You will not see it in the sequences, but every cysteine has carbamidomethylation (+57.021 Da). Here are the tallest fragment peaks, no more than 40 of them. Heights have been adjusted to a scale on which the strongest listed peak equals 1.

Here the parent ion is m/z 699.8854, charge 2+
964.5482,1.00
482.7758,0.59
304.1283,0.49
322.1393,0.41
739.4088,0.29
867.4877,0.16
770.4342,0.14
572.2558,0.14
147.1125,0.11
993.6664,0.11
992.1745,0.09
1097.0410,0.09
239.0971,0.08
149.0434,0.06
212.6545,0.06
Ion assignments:
  147.1125 y1 +K
  770.4342 y8
  867.4877 y9 +P
  964.5482 y10 +P
  482.7758 y10^2
  322.1393 b3 +GYT
  304.1283 b3-H2O
Proposed sequence: GYTLPPPPSSAALK
Match confidence: 90%
Chemical formula: C65H103N15O19; Precursor mass error: +0.6 ppm; Matched intensity: 76%; Backbone bonds with an ion: 5 of 13; Organism: Caenorhabditis elegans; Measured neutral mass: 1397.756 Da; Order not fixed by the main ion series: G1-T3, P7-L13

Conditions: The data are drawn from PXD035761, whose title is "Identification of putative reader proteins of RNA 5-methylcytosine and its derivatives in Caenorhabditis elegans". The material is from Caenorhabditis elegans. Conditions of this sample: material: whole worm lysate, RNA bait pulldown; time: gravid adult; medium: NGM plates with E. coli HB101. Cleavage enzyme: trypsin. The instrument used was Q Exactive. Fragment m/z values are singly charged equivalents where a charge could be assigned, and as recorded otherwise.